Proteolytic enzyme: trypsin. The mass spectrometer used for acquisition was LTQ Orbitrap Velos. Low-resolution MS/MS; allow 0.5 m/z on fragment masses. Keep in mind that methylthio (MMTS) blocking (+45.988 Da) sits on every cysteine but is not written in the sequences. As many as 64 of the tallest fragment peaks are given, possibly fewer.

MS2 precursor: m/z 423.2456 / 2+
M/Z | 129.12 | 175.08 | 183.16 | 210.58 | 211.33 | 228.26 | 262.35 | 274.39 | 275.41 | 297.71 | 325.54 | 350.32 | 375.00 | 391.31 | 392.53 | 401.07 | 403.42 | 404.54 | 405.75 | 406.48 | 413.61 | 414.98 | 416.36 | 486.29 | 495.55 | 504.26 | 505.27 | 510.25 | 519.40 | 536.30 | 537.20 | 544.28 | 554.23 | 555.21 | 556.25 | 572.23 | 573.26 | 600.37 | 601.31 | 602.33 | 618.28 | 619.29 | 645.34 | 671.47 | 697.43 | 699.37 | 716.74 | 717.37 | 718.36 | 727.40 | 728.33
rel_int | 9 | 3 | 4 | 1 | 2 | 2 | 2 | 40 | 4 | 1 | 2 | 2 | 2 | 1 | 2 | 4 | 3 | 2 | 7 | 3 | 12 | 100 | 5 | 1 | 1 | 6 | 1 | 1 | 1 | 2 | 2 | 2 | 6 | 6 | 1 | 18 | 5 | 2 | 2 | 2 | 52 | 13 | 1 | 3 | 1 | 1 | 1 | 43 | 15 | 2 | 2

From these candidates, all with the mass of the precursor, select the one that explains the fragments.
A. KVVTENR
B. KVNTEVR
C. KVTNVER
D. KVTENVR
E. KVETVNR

B

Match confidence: 0.99
Ion assignments: 175.08 y1 | 228.26 b2 | 274.39 y2 | 403.42 y3 | 504.26 y4 | 505.27 y4 M+1 | 554.23 b5-H2O | 572.23 b5 | 573.26 b5 M+1 | 601.31 y5-NH3 | 618.28 y5 | 619.29 y5 M+1 | 671.47 b6 | 717.37 y6 | 718.36 y6 M+1